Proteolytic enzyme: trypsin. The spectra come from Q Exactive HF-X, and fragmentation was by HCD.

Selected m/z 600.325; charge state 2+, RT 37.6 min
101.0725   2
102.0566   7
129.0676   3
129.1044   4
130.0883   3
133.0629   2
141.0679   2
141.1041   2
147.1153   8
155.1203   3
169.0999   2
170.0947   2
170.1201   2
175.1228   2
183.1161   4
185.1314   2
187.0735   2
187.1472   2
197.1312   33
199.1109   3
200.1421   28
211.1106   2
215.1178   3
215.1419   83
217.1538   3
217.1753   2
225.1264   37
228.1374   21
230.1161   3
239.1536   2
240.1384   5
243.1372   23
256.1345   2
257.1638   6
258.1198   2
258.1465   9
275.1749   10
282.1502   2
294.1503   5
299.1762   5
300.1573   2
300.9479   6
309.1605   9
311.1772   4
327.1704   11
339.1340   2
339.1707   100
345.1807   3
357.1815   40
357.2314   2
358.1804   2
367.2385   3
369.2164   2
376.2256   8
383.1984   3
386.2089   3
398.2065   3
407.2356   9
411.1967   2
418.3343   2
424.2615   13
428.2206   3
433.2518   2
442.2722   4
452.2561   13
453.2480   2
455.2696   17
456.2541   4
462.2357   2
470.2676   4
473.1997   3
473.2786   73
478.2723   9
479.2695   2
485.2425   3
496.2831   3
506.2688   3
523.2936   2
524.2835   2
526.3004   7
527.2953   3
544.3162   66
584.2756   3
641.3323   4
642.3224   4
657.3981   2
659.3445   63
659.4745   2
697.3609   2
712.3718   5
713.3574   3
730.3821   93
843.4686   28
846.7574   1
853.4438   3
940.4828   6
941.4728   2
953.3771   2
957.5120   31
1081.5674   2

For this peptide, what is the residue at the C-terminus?
Residue: lysine (K).

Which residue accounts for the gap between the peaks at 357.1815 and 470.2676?
Peak-to-peak difference 113.0861; matches leucine or isoleucine (L/I), residue mass 113.0841.

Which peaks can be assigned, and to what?
147.1153 y1 | 275.1749 y2 | 376.2256 y3 | 473.2786 y4 | 544.3162 y5 | 659.3445 y6 | 730.3821 y7 | 843.4686 y8 | 957.5120 y9 | 243.1372 b2 | 357.1815 b3 | 470.2676 b4 | 129.1044 y1-H2O | 130.0883 y1-NH3 | 257.1638 y2-H2O | 258.1465 y2-NH3 | 455.2696 y4-H2O | 456.2541 y4-NH3 | 526.3004 y5-H2O | 641.3323 y6-H2O | 642.3224 y6-NH3 | 712.3718 y7-H2O | 713.3574 y7-NH3 | 940.4828 y9-NH3 | 225.1264 b2-H2O | 339.1707 b3-H2O | 452.2561 b4-H2O | 523.2936 b5-H2O | 524.2835 b5-NH3 | 102.0566 a1 | 215.1419 a2 | 442.2722 a4 | 141.1041 int AP-CO | 169.0999 int AP | 185.1314 int LA | 187.0735 int AD | 199.1109 int PT | 200.1421 int LN-CO | 228.1374 int LN | 230.1161 int TQ | 299.1762 int NLA | 300.1573 int LAD | 309.1605 int PTQ-H2O | 327.1704 int PTQ | 398.2065 int APTQ | 101.0725 imm(Q)

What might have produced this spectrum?
ELNLADAPTQK
Posterior probability: 99%

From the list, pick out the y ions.
y1, y2, y3, y4, y5, y6, y7, y8 and y9.